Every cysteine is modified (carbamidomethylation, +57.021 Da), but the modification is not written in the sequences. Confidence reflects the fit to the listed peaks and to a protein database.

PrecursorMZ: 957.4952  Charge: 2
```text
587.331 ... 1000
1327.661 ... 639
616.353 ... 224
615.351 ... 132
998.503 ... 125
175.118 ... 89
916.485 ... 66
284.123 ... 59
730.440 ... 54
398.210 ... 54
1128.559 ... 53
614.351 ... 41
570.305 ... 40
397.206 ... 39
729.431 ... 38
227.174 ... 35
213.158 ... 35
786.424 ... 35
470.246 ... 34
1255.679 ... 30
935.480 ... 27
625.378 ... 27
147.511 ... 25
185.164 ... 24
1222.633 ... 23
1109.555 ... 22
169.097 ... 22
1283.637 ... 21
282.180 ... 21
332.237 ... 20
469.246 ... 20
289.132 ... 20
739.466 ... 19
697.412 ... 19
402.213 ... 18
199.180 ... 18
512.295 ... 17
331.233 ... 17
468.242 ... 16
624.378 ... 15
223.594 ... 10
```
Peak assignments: 169.097 = int(PA); 175.118 = y1; 185.164 = a2; 213.158 = b2; 282.180 = int(PAL); 284.123 = int(DPA); 289.132 = y2-NH3; 397.206 = int(LDPA); 402.213 = y3-NH3; 469.246 = int(TNRP); 570.305 = y5-NH3; 587.331 = y5; 786.424 = b7; 916.485 = y8; 998.503 = b9; 1128.559 = y10; 1327.661 = b12
Sequence: VLMATNRPDTLDPALMR
Estimated confidence: highly likely
Molecular formula: C81H140N24O25S2 | Calculated mass: 1912.9863 Da | Error: -5.5 ppm | Matched intensity: 71% | Bond coverage: 5 of 16 | Species: Mus musculus

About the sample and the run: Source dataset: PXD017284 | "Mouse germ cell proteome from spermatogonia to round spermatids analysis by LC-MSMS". The origin of the sample is Mus musculus. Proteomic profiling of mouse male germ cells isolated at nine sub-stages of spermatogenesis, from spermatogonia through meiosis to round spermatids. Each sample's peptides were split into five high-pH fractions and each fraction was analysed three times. Recorded for this sample: material: male germ cells; fraction: fraction 4. The peptides result from digestion with trypsin. Spectra were recorded on Q Exactive HF using HCD fragmentation.